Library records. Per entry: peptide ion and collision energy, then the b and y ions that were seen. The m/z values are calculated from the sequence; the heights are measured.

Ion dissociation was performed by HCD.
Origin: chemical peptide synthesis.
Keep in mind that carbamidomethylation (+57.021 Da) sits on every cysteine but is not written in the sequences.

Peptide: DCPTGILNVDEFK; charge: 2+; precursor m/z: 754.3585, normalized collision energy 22
147.113	11	y1
276.065	267	b2
294.181	26	y2
373.118	7	b3
423.224	12	y3
474.165	33	b4
531.187	23	b5
538.251	30	y4
568.303	3	y10(2+)
616.830	999	y11(2+)
637.319	17	y5
644.271	66	b6
696.845	32	y12(2+)
751.362	65	y6
757.355	28	b7
864.446	144	y7
871.398	5	b8
970.466	14	b9
977.530	26	y8
1034.552	85	y9
1085.493	4	b10
1135.599	28	y10
1232.652	300	y11
1361.604	6	b12

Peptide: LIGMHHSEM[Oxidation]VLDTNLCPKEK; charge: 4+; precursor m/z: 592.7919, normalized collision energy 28
147.113	118	y1
227.175	202	b2
251.155	29	y4(2+)
276.155	28	y2
284.197	33	b3
331.171	19	y5(2+)
387.713	57	y6(2+)
444.734	36	y7(2+)
495.258	181	y8(2+)
501.303	420	y4
526.736	149	b9(2+)
552.771	86	y9(2+)
576.270	226	b10(2+)
609.313	103	y10(2+)
632.812	68	b11(2+)
651.977	74	y16(3+)
658.848	33	y11(2+)
661.334	344	y5
690.326	253	b12(2+)
714.664	999	y18(3+)
740.850	100	b13(2+)
741.352	181	b19(3+)
752.359	204	y19(3+)
774.418	155	y6
776.387	32	b7
797.871	150	b14(2+)
840.403	36	y14(2+)
854.413	32	b15(2+)
888.461	127	y7
908.932	62	y15(2+)
989.508	95	y8
1104.535	149	y9
1151.534	26	b10
1217.620	67	y10

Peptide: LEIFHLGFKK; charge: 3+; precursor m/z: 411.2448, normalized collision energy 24
147.113	51	y1
243.134	262	b2
275.208	9	y2
296.694	14	y5(2+)
320.676	24	b5(2+)
356.218	24	b3
365.224	90	y6(2+)
377.218	8	b6(2+)
422.276	5	y3
438.758	172	y7(2+)
479.298	61	y4
495.300	999	y8(2+)
503.286	5	b4
543.311	7	b9(2+)
559.821	680	y9(2+)
592.382	55	y5
640.345	24	b5
729.441	51	y6
876.509	26	y7
957.519	5	b8

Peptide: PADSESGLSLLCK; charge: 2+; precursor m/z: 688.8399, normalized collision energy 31
147.113	833	y1
169.097	999	b2
284.124	515	b3
307.143	582	y2
371.156	217	b4
420.228	329	y3
620.344	358	y5
877.481	449	y8
1093.556	347	y10
1208.583	547	y11
1279.620	402	y12

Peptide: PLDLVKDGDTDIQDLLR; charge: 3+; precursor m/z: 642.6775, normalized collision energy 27
175.119	89	y1
211.144	328	b2
288.203	58	y2
322.690	32	y5(2+)
326.171	180	b3
379.232	69	y6(2+)
391.226	30	b7(2+)
401.287	97	y3
439.255	117	b4
477.251	115	b9(2+)
487.269	16	y8(2+)
516.314	277	y4
527.774	37	b10(2+)
538.324	96	b5
585.288	413	b11(2+)
641.830	84	b12(2+)
644.373	558	y5
694.854	191	y12(2+)
705.859	46	b13(2+)
744.389	190	y13(2+)
757.457	166	y6
763.373	75	b14(2+)
800.931	162	y14(2+)
858.444	999	y15(2+)
872.484	134	y7
914.986	363	y16(2+)
953.494	26	b9
973.531	79	y8
1054.542	27	b10
1145.580	40	y10
1169.568	135	b11
1260.607	67	y11
1282.652	39	b12

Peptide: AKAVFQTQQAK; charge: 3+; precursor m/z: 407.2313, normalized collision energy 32
147.113	385	y1
200.139	443	b2
218.150	294	y2
259.160	28	b5(2+)
271.176	175	b3
346.208	370	y3
370.245	627	b4
474.267	519	y4
517.313	303	b5
575.315	999	y5
645.372	64	b6
703.373	99	y6
850.442	30	y7

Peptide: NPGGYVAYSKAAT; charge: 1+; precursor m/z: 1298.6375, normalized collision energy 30
212.103	186	b2
326.146	213	b4
390.235	194	y4
477.267	330	y5
489.209	572	b5
588.278	743	b6
640.330	299	y6
659.315	833	b7
711.367	533	y7
810.436	238	y8
822.378	597	b8
909.410	273	b9
1030.520	189	y10
1037.505	241	b10
1087.542	340	y11
1108.542	866	b11
1179.579	999	b12
1184.595	447	y12

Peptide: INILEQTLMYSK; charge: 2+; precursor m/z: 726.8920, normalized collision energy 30
147.113	31	y1
228.134	999	b2
234.145	117	y2
341.218	413	b3
397.208	163	y3
454.302	36	b4
528.249	148	y4
556.786	10	y9(2+)
583.345	16	b5
613.328	16	y10(2+)
641.333	79	y5
711.404	6	b6
742.380	130	y6
812.451	19	b7
870.439	184	y7
925.535	5	b8
999.482	486	y8
1056.576	4	b9
1112.566	531	y9
1225.650	215	y10
1339.693	65	y11

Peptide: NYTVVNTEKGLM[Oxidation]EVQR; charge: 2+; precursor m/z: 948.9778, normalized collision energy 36
175.119	274	y1
278.114	999	b2
303.178	60	y2
379.161	468	b3
402.246	188	y3
478.230	50	b4
531.289	147	y4
710.367	64	y12(2+)
848.429	319	y7
976.524	192	y8
1105.567	57	y9
1106.548	63	b10
1206.615	61	y10
1320.658	192	y11
1419.726	57	y12